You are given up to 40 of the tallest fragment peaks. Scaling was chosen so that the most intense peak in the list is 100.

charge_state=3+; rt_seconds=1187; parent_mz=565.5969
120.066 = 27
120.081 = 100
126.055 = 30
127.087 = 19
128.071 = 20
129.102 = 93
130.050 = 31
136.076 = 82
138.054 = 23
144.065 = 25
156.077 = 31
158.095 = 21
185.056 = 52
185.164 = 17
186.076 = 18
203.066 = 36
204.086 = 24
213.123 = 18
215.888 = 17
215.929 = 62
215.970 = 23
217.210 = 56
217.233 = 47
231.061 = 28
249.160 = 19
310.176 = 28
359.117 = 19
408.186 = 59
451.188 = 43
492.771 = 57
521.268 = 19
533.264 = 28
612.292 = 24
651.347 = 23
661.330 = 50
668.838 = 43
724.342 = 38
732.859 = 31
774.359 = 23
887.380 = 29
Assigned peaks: 120.081 Imm-F; 661.330 y(5); 668.838 y(11) 2+; 724.342 y(12)-NH3 2+; 203.066 a(2); 732.859 y(12) 2+; 887.380 b(8); 533.264 y(4); 231.061 b(2); 120.066 y(1); 612.292 y(10) 2+; 359.117 b(3)
Suggested sequence: DDQIRDSGFQRQET
Estimated probability: 99%
Mods: none
Molecular formula: C68H107N23O28
Calculated monoisotopic mass: 1693.7656 Da
Mass error: +1.9 ppm
Share of listed intensity explained: 32%
Cleavages seen: 7 of 13
Taxon: Hermetia illucens
Order not shown by the fragments: R5-G8, R11-E13

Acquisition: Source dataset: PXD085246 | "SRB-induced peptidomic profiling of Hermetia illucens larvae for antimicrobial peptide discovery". The sample was taken from Hermetia illucens. The study looks for antimicrobial peptides that black soldier fly larvae make when challenged with the sulfate-reducing bacterium Desulfovibrio vulgaris. Fifth-instar larvae injected with D. vulgaris were compared with untreated control larvae by peptidomics, and upregulated peptides were screened as antimicrobial candidates. Sample details: material: whole larvae; time: fifth-instar larvae, 24 h after challenge; treatment: untreated control; extract: 8 M urea lysate, ultrafiltration filtrate (peptides). Keep in mind that nobody digested this sample with a protease before measuring it. The fragmentation method was HCD, and the measurements were made on Q Exactive HF-X.